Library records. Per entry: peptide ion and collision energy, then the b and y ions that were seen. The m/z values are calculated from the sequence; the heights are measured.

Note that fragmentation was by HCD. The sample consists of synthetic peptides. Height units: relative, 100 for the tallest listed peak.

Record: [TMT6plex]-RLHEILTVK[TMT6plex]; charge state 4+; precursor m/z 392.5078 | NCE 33
238.176(1) (y2++)
255.824(1) (b4+++)
318.711(10) (b3++)
364.896(2) (b7+++)
376.276(100) (y1)
383.232(76) (b4++)
386.271(2) (b1)
439.774(61) (b5++)
475.344(28) (y2)
496.316(40) (b6++)
546.840(10) (b7++)
576.392(9) (y3)
765.457(3) (b4)
878.541(2) (b5)

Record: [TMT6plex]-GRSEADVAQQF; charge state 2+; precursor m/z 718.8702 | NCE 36
166.086(9) (y1)
294.145(5) (y2)
365.706(1) (b5++)
423.219(100) (b6++)
443.293(3) (b2)
472.754(19) (b7++)
508.272(31) (b8++)
572.301(49) (b9++)
636.331(22) (b10++)
659.367(4) (b4)
730.405(3) (b5)
845.431(52) (b6)
944.500(16) (b7)
1015.537(29) (b8)
1143.596(19) (b9)
1271.654(1) (b10)

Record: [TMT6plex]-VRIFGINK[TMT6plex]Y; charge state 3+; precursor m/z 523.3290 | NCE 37
182.081(9) (y1)
243.174(24) (b2++)
299.716(3) (b3++)
329.239(8) (b1)
373.250(3) (b4++)
401.760(16) (b5++)
458.303(9) (b6++)
485.340(5) (b2)
515.324(20) (b7++)
539.339(42) (y2)
620.374(5) (y8++)
653.382(100) (y3)
693.953(1) (b8++)
745.492(4) (b4)
766.466(14) (y4)
802.514(12) (b5)
823.488(30) (y5)
915.598(11) (b6)
970.556(15) (y6)
1029.641(19) (b7)
1083.640(7) (y7)

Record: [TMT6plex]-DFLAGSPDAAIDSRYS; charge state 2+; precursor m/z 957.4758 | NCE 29
269.113(2) (y2)
345.197(30) (b1)
425.214(3) (y3)
492.266(24) (b2)
512.246(100) (y4)
605.350(33) (b3)
627.273(7) (y5)
676.387(30) (b4)
733.408(13) (b5)
740.357(1) (y6)
811.394(3) (y7)
820.440(35) (b6)
823.423(27) (b14++)
882.432(53) (y8)
904.954(12) (b15++)
997.458(2) (y9)
1032.520(35) (b8)
1094.511(20) (y10)
1103.557(5) (b9)
1174.594(10) (b10)
1181.543(5) (y11)
1238.565(18) (y12)
1287.678(4) (b11)
1309.602(17) (y13)
1402.705(31) (b12)
1422.686(8) (y14)
1569.754(9) (y15)